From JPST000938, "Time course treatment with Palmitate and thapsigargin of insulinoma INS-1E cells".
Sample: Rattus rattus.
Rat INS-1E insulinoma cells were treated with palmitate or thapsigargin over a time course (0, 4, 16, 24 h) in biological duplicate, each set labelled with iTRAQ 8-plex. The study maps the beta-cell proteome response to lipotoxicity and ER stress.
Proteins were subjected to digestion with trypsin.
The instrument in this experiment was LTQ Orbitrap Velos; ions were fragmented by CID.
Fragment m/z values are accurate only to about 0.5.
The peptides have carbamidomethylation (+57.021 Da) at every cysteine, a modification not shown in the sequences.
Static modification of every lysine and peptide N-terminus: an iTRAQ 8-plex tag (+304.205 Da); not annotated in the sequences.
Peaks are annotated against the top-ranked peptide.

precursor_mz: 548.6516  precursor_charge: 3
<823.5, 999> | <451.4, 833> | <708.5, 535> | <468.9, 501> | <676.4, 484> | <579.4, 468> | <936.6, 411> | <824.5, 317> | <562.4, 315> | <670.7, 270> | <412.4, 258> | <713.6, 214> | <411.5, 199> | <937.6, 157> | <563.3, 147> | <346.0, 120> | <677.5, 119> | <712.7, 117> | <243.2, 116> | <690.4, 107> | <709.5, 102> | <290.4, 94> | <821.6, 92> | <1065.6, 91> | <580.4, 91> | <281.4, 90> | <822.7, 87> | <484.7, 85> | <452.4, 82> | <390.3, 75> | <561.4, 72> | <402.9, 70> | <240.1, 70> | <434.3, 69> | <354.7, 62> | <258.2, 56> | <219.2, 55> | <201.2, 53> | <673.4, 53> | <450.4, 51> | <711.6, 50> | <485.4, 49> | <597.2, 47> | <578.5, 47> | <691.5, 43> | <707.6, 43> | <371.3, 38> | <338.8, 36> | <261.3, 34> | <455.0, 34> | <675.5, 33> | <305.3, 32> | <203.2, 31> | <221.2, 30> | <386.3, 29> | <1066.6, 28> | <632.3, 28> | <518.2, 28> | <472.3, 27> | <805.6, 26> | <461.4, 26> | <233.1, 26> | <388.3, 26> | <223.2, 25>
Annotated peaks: 451.4 y1, 579.4 y2, 290.4 y2++, 708.5 y3, 354.7 y3++, 821.6 y4, 411.5 y4++, 484.7 y5++, 676.4 b3, 823.5 b4, 412.4 b4++, 936.6 b5, 468.9 b5++, 1065.6 b6, 561.4 y2-H2O, 562.4 y2-NH3, 690.4 y3-H2O, 452.4 y1 13C, 580.4 y2 13C, 677.5 b3 13C, 709.5 y3 13C, 824.5 b4 13C, 937.6 b5 13C, 1066.6 b6 13C
ID: EELFIEQK (confident, 99%)
Modifications: only the fixed ones; Elemental formula: C61[13C]14H122N16[15N]2O22; Monoisotopic mass: 1642.9391 Da; Precursor error: -3.8 ppm; Bonds covered: 5 of 7